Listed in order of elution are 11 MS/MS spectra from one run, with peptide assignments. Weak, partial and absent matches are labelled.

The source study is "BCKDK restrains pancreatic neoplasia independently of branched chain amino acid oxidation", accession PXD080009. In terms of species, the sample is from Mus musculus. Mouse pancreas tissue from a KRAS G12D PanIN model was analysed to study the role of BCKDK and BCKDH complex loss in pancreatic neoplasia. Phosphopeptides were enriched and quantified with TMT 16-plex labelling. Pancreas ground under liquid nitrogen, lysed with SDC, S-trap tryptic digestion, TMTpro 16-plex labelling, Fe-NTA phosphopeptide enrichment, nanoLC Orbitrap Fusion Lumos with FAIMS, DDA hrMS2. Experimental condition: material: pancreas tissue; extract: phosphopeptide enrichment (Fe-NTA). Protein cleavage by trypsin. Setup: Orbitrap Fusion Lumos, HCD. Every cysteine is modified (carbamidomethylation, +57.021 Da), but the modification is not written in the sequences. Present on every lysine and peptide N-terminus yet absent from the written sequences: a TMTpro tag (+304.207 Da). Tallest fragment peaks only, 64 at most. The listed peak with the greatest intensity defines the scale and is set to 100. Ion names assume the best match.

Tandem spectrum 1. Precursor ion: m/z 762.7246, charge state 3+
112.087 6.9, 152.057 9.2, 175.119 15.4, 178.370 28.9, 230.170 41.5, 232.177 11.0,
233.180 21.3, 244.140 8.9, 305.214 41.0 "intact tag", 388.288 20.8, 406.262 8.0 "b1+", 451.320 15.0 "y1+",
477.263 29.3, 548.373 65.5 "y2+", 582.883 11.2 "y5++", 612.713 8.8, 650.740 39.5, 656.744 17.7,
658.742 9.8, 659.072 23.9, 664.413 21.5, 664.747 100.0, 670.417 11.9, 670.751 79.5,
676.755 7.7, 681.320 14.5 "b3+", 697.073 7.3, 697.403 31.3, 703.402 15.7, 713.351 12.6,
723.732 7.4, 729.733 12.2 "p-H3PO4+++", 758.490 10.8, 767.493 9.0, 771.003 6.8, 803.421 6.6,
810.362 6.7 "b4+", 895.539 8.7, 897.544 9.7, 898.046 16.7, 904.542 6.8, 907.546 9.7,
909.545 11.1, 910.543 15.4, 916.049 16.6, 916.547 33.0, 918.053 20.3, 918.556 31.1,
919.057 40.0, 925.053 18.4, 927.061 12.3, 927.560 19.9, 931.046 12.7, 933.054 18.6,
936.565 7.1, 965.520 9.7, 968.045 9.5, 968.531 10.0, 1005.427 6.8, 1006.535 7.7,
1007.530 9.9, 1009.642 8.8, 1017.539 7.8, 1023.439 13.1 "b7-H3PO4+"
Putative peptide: TCDEGSS(ph)PSKPK selected as M+1 [low]; alternatively TCDEGS(ph)SPSKPK selected as M+1 [very low]

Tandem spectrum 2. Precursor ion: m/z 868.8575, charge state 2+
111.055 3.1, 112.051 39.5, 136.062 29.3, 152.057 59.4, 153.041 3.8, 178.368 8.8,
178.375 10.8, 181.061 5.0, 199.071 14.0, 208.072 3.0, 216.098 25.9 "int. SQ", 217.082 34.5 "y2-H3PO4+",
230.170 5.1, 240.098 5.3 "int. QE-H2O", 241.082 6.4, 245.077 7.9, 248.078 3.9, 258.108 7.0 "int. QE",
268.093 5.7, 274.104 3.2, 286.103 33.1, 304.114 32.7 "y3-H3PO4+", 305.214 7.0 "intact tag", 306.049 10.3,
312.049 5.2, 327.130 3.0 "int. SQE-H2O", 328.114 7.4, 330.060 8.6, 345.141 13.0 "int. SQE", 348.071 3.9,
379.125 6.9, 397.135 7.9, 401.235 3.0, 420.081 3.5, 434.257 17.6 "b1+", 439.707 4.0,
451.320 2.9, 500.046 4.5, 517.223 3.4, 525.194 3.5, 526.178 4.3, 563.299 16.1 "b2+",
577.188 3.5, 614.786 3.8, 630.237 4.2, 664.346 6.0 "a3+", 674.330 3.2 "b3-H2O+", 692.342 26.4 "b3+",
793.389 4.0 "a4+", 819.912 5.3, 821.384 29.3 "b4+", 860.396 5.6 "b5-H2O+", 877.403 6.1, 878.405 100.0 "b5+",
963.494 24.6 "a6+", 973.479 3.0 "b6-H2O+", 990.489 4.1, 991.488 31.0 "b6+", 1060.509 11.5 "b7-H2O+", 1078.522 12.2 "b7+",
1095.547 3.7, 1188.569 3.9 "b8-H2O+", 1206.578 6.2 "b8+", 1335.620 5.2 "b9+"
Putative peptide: EEEEGISQESS(ph)E [fairly high]

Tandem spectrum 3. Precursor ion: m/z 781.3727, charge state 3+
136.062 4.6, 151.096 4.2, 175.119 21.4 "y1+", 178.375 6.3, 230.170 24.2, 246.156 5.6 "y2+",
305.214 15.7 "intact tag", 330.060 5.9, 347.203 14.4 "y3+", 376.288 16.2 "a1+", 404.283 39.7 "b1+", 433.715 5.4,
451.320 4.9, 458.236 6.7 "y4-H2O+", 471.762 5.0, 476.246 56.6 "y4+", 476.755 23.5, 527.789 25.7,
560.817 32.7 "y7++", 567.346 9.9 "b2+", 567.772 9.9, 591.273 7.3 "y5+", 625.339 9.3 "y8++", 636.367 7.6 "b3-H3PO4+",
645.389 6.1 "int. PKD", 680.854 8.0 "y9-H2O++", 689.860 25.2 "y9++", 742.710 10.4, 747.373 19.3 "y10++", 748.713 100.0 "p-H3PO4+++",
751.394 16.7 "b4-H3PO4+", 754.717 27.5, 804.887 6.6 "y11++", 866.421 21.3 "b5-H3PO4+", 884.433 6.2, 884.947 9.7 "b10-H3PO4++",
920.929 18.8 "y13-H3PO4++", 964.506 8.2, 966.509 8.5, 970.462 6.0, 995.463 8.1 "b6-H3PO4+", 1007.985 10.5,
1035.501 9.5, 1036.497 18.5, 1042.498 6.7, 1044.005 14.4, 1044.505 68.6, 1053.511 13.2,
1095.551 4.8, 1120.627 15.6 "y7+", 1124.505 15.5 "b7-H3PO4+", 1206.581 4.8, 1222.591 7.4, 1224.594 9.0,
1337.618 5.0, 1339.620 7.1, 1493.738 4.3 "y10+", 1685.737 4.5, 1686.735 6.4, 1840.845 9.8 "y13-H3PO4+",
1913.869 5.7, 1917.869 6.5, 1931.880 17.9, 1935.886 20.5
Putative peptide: VYS(ph)DDEEPKDETAR [high]

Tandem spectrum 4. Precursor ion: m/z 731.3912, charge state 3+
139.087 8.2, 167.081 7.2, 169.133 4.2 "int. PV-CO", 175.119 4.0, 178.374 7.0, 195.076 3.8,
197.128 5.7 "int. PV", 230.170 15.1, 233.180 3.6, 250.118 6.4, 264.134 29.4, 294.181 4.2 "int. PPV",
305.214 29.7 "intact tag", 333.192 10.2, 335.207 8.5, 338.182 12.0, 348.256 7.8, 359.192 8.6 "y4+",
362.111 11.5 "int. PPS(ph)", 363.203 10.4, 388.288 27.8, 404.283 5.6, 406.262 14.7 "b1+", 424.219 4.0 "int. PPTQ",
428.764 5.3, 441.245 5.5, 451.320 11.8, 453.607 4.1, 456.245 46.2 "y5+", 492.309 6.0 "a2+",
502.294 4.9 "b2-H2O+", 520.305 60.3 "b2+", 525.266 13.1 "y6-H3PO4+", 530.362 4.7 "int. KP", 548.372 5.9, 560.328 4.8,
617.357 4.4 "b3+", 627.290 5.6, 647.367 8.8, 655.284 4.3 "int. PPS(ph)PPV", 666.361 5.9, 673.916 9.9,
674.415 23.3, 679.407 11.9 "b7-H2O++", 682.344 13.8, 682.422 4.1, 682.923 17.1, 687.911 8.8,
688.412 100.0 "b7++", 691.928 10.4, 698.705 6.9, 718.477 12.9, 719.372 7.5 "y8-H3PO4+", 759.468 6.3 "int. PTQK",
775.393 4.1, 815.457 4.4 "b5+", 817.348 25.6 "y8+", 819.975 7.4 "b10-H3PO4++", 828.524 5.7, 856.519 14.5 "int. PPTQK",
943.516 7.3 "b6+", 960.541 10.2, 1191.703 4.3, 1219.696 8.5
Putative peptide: TNPPTQKPPS(ph)PPVSG [high]

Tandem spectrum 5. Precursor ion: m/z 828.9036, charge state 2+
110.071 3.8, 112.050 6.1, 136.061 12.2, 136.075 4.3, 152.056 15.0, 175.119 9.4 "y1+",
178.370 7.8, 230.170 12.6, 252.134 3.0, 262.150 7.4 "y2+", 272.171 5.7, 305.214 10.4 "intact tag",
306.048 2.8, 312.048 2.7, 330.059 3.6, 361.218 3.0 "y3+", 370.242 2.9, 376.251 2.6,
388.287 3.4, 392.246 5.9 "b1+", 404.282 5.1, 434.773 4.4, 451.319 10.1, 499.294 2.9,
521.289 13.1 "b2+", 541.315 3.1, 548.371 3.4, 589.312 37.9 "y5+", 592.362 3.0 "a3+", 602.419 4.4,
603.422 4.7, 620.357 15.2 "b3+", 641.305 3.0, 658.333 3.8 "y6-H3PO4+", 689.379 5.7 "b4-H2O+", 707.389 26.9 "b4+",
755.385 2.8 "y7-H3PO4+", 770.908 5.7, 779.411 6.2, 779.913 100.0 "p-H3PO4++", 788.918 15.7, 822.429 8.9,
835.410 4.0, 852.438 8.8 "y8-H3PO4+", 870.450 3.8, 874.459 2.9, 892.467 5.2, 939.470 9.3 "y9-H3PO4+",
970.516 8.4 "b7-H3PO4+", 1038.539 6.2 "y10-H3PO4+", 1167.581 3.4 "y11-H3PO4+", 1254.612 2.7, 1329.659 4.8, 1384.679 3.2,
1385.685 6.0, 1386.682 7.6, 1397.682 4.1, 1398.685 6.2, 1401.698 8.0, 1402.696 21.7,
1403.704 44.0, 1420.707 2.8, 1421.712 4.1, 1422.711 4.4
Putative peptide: SEVSPPS(ph)PMVSR [high]

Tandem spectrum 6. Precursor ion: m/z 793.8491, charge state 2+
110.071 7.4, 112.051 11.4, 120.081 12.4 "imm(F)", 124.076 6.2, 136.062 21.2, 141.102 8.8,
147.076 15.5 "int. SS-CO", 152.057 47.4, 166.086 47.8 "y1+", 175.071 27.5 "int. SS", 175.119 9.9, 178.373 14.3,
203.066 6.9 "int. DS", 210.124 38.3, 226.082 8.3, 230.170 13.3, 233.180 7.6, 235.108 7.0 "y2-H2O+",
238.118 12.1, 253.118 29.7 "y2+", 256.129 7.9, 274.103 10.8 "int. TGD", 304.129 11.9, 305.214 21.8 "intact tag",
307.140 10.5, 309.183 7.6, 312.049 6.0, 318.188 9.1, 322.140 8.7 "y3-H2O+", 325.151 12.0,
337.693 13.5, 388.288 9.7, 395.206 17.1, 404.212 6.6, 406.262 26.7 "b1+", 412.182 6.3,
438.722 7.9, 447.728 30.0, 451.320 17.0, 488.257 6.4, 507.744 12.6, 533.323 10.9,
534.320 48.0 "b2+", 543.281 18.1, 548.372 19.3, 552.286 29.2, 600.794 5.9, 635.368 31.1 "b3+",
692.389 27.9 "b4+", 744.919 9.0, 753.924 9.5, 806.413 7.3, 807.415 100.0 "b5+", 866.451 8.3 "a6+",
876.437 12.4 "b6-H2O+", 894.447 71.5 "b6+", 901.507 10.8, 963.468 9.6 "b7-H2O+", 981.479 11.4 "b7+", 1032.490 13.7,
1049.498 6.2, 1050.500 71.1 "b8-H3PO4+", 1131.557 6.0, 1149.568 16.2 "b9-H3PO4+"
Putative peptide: TQTGDSSS(ph)VSSF [fairly high]; alternatively TQTGDSSSVS(ph)SF [very low]

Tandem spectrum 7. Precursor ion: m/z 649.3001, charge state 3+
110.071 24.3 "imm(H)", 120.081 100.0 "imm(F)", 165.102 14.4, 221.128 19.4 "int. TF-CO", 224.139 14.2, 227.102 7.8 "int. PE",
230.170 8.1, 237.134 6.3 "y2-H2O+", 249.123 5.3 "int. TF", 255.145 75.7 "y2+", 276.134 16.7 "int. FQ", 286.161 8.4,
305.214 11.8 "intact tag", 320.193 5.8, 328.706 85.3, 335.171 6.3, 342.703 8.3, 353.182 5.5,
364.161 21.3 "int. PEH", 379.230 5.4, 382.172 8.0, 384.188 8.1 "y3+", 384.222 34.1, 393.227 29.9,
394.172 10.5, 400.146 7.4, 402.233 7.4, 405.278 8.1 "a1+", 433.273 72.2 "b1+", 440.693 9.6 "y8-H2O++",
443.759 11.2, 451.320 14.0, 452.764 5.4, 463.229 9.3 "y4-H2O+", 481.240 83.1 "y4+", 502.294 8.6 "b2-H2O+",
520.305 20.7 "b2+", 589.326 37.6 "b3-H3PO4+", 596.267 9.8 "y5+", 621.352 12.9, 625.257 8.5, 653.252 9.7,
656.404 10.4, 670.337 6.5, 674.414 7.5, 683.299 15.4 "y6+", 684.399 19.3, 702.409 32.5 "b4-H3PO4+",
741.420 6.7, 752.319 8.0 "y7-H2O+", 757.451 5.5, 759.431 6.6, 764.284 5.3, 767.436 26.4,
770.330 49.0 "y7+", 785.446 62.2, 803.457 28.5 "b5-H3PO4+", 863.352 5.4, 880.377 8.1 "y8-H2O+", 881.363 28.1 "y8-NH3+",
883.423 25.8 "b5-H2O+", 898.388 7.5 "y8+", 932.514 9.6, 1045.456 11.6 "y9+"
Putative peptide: QSS(ph)LTFQSSDPEHV [fairly high]

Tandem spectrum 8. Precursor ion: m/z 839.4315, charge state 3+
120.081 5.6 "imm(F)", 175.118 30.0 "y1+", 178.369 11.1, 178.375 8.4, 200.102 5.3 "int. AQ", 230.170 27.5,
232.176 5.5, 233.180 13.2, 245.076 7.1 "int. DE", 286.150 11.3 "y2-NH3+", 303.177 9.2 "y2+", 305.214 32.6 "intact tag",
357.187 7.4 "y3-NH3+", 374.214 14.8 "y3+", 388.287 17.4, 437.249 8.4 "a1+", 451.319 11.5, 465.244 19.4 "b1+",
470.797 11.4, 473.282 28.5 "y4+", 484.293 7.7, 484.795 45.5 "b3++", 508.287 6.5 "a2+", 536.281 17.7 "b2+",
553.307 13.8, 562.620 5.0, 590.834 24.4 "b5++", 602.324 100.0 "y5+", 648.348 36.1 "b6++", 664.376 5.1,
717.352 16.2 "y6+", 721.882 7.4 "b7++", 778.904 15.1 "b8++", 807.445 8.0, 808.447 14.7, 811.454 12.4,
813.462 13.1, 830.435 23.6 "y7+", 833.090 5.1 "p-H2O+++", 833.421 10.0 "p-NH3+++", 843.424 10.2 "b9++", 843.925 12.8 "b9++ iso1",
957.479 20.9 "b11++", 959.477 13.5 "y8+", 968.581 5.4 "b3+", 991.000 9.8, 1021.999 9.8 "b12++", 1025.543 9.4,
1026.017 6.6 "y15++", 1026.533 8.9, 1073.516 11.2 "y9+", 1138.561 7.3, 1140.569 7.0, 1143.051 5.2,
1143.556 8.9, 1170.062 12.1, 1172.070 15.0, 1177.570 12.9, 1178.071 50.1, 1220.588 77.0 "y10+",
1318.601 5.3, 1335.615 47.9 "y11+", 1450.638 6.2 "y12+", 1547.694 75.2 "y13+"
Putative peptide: CAKPDDFNELDEVAQR selected as M+1 [high]

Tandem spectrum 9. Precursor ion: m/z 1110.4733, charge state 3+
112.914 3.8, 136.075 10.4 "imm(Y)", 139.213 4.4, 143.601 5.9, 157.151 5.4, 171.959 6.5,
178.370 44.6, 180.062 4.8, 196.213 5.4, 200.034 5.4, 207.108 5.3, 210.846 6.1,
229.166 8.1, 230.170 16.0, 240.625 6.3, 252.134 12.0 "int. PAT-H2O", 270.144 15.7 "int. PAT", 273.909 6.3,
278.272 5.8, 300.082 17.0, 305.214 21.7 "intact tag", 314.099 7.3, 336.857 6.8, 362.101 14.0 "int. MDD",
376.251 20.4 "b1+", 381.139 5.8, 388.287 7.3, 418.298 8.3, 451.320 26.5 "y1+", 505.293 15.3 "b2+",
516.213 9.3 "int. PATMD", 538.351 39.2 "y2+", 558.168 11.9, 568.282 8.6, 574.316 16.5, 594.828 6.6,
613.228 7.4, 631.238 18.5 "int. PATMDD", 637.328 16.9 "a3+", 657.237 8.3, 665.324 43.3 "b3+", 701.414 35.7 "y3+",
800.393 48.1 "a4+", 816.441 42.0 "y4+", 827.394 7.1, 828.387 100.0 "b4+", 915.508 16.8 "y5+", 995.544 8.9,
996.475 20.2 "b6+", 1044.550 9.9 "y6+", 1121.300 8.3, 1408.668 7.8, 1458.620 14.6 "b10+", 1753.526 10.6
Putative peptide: AECYPATMDDMAVDS(ph)DEEVDYSK [fairly high]

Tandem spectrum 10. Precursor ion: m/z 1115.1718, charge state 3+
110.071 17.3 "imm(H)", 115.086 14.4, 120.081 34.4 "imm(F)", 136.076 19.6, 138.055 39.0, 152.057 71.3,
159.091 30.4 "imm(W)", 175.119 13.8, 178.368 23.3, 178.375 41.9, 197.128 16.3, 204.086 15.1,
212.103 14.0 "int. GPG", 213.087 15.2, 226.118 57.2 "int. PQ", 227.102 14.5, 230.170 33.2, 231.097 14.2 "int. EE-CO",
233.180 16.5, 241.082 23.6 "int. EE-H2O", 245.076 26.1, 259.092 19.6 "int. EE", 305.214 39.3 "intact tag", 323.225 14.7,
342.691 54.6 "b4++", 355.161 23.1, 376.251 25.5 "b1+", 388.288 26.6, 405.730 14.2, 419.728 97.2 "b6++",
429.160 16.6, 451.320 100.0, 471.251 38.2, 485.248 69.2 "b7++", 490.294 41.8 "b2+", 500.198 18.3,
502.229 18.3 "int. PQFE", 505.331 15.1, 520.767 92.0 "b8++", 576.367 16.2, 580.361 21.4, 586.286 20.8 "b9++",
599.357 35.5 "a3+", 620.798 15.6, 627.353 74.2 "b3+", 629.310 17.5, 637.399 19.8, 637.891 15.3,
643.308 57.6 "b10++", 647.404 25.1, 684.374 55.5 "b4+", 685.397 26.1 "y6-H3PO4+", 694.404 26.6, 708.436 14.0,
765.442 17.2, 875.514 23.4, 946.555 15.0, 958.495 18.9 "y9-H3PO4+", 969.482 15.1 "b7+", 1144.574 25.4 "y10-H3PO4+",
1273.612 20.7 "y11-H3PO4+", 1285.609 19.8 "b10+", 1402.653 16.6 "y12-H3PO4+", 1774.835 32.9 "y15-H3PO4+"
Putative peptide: ANHGPGMAMNWPQFEEWSADLNRT(ph)LS [fairly high]; alternatively ANHGPGMAMNWPQFEEWS(ph)ADLNRTLS [very low]

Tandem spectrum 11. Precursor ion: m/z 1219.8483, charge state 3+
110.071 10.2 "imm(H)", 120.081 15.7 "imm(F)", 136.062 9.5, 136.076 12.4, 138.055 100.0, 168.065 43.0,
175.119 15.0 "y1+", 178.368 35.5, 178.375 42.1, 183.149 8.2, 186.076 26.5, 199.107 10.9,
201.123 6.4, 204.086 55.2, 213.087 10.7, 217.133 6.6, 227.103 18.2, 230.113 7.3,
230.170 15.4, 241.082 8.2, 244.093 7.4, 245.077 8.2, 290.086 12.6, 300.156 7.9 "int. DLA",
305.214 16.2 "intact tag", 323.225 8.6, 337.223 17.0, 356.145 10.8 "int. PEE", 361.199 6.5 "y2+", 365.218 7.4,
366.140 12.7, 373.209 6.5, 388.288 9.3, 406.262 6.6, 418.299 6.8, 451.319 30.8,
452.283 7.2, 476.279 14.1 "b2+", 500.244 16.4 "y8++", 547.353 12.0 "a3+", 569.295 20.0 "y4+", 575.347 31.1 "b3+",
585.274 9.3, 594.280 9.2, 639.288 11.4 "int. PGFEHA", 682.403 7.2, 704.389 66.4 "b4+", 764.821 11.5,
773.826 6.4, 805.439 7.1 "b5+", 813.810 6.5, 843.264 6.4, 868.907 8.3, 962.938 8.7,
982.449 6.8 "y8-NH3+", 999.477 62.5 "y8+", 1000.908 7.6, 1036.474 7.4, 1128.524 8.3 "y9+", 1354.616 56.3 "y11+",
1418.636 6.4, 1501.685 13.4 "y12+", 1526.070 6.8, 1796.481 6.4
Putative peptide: GNVETS(ph)S(ph)EDEDDLADLFPEEPGFEHAWR selected as M+2 [fairly high]